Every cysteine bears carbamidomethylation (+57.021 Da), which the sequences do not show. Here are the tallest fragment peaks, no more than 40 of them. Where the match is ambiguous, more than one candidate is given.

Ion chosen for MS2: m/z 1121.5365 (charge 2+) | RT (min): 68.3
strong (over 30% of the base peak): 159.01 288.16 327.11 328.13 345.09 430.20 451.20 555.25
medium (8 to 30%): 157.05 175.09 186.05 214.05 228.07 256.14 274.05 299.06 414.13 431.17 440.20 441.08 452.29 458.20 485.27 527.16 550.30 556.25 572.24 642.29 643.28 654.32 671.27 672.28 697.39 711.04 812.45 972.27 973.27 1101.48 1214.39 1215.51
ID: WSAINVEDINQCDFVYLR
Conf.: 99%
Close rivals: none
Mods: only the fixed ones; Chemical formula: C100H148N26O31S; Mass error: +2.7 ppm; Intensity explained: 63%; Bonds covered: 13 of 17; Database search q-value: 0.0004; Protein: Cell division control protein 10 (CDC10, P25342); Species: Saccharomyces cerevisiae; Observed mass: 2241.058 Da; Order not shown by the fragments: W1-S2, E7-I9, N10-Q11
Assignments: 157.05 -> y(1)-H2O, 175.09 -> y(1), 256.14 -> b(2)-H2O, 274.05 -> b(2), 288.16 -> y(2), 327.11 -> b(3)-H2O, 345.09 -> b(3), 430.20 -> a(4), 440.20 -> b(4)-H2O, 451.20 -> y(3), 458.20 -> b(4), 550.30 -> y(4), 555.25 -> b(5)-NH3, 556.25 -> b(5)-NH3 isotope, 572.24 -> b(5), 654.32 -> b(6)-NH3, 671.27 -> b(6), 697.39 -> y(5), 812.45 -> y(6), 972.27 -> y(7), 1214.39 -> y(9), 1215.51 -> y(9) isotope

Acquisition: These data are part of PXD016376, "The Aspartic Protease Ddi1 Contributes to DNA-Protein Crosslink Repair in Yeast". This one is from Saccharomyces cerevisiae. Conditions of this sample: material: chromatin fraction. The sample was digested using trypsin. Which instrument and fragmentation? Orbitrap Fusion and HCD. Fragment masses are of low resolution, good to about 0.5 m/z.